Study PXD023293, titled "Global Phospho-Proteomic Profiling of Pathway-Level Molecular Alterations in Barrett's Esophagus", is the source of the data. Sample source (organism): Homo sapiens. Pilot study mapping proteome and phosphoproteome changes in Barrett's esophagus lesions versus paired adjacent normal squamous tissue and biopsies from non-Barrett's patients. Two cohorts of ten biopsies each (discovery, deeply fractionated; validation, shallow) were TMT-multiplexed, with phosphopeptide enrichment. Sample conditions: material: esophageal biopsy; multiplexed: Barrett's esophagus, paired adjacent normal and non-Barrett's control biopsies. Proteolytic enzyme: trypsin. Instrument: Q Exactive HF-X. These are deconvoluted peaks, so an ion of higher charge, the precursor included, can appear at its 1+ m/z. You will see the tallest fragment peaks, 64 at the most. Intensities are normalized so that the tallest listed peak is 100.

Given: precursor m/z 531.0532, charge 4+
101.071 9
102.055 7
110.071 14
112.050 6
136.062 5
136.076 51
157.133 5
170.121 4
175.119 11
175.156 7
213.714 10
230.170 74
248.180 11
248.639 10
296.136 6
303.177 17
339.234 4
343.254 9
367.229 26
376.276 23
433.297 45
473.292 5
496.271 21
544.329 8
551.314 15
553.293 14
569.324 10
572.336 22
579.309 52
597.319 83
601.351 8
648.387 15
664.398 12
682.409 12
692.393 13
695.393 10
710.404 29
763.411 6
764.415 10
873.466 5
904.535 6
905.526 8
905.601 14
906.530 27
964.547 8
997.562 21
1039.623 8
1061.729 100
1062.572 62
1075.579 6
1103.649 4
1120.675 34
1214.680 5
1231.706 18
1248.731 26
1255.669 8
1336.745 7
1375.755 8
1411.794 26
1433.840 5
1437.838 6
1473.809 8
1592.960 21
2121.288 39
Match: (tmt)-HETLYQK(tmt)DSQGK(tmt)
Confidence: 99%
Modified residues: a TMT 6/10/11-plex tag on the N-terminus, a TMT 6/10/11-plex tag on K7 and a TMT 6/10/11-plex tag on K12; Chemical formula: C85[13C]12H156N21[15N]3O28; Calculated monoisotopic mass: 2120.1835 Da; Precursor error: +0.1 ppm; Intensity explained: 56%; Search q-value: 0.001; Neutral mass: 2120.184 Da; Cleavage: one end was not made by the enzyme
Peak assignments:
101.071 9 imm Q
102.055 7 imm E
110.071 14 imm H
112.050 6 ?
136.062 5 ?
136.076 51 imm Y
157.133 5 ?
170.121 4 ?
175.119 11 ?
175.156 7 ?
213.714 10 ?
230.170 74 tag ion
248.180 11 ?
248.639 10 b2++
296.136 6 ?
303.177 17 ?
339.234 4 a1
343.254 9 ?
367.229 26 b1
376.276 23 y1
433.297 45 y2
473.292 5 internal K(tmt)D
496.271 21 b2
544.329 8 y3-NH3
551.314 15 ?
553.293 14 ?
569.324 10 a3
572.336 22 ?
579.309 52 b3-H2O
597.319 83 b3
601.351 8 internal QK(tmt)D
648.387 15 y4
664.398 12 ?
682.409 12 a4
692.393 13 b4-H2O
695.393 10 ?
710.404 29 b4
763.411 6 y5
764.415 10 internal YQK(tmt)D
873.466 5 b5
904.535 6 ?
905.526 8 ?
905.601 14 ?
906.530 27 ?
964.547 8 ?
997.562 21 ?
1039.623 8 ?
1061.729 100 ?
1062.572 62 ?
1075.579 6 ?
1103.649 4 y6-NH3
1120.675 34 y6
1214.680 5 ?
1231.706 18 y7-NH3
1248.731 26 y7
1255.669 8 ?
1336.745 7 ?
1375.755 8 ?
1411.794 26 y8
1433.840 5 ?
1437.838 6 ?
1473.809 8 b8
1592.960 21 ?
2121.288 39 ?